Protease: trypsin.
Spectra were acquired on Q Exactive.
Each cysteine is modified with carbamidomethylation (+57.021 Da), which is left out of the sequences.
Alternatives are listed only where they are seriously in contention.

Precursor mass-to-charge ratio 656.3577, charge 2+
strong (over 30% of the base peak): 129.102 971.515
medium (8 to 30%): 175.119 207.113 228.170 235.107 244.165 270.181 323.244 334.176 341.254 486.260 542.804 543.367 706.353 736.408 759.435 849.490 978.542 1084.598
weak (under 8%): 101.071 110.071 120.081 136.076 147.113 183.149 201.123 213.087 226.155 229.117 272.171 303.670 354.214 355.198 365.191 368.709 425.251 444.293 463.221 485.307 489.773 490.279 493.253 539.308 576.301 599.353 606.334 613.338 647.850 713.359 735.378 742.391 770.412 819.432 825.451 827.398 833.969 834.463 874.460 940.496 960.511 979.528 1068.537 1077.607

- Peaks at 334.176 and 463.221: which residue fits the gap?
  Observed difference: 129.045. Matching residue: glutamate (E). Residue mass: 129.043.

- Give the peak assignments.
  147.113: y1, 244.165: y2, 485.307: y4, 599.353: y5, 736.408: y6, 368.709: y6++, 849.490: y7, 425.251: y7++, 978.542: y8, 489.773: y8++, 1077.607: y9, 539.308: y9++, 235.107: b2, 334.176: b3, 463.221: b4, 576.301: b5, 713.359: b6, 827.398: b7, 940.496: b8, 1068.537: b9, 129.102: y1-H2O, 226.155: y2-H2O, 354.214: y3-H2O, 355.198: y3-NH3, 960.511: y8-H2O, 207.113: a2, 647.850: parent-NH3++, 365.191: internal-LHN, 493.253: internal-HNLQ, 101.071: immonium Q, 110.071: immonium H, 120.081: immonium F

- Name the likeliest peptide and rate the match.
  SFVELHNLQPK (firm)

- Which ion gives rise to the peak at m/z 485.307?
  At m/z 485.307: y4, corresponding to the last 4 residues (LQPK), charge 1+.